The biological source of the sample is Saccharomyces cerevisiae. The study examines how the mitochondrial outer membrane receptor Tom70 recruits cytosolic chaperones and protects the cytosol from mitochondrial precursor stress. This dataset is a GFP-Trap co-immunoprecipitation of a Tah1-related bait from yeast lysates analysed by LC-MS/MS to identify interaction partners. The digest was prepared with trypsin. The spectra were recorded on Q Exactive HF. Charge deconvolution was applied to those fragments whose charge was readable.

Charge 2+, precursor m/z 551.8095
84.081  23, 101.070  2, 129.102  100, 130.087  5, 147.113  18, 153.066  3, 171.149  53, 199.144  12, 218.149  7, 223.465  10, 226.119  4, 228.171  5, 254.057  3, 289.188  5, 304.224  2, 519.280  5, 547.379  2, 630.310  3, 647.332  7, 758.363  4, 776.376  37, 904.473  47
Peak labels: {"147.113": "y1 +K", "218.149": "y2 +A", "289.188": "y3 +A", "519.280": "y5 +TE", "647.332": "y6 +Q", "776.376": "y7 +E", "904.473": "y8 +K", "199.144": "b2 +VV", "129.102": "y1-H2O", "130.087": "y1-NH3", "630.310": "y6-NH3", "758.363": "y7-H2O", "171.149": "a2", "228.171": "int VK", "84.081": "immonium K-NH3", "101.070": "immonium Q"}
Proposed sequence: VVKEQTEAAK [secure, 99%]
Chemical formula: C47H83N13O17; Matched intensity: 93%; Bonds covered: 7 of 9; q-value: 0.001; Measured neutral mass: 1101.604 Da